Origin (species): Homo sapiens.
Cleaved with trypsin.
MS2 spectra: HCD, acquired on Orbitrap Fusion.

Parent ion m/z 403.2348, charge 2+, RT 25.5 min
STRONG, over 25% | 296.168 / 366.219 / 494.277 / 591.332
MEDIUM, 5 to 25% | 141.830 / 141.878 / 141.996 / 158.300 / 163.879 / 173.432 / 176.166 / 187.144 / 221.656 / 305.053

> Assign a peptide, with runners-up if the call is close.
#1 LTPQGQR(+6.02) [almost certain, 98%]

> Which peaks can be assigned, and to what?
ion	m/z
y3 +GQR(+6.02)	366.22
y4 +Q	494.28
y5 +P	591.33
y5^2+	296.17
a2	187.14

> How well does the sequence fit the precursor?
The theoretical m/z is 403.2347, which gives an error of +0.1 ppm.

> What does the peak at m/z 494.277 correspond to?
m/z 494.277, ion y4, the last 4 residues (QGQR), charge 1+.

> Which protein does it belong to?
Small ribosomal subunit protein eS19 (RPS19, P39019), residues 123 to 129.

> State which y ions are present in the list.
y3, y4 and y5.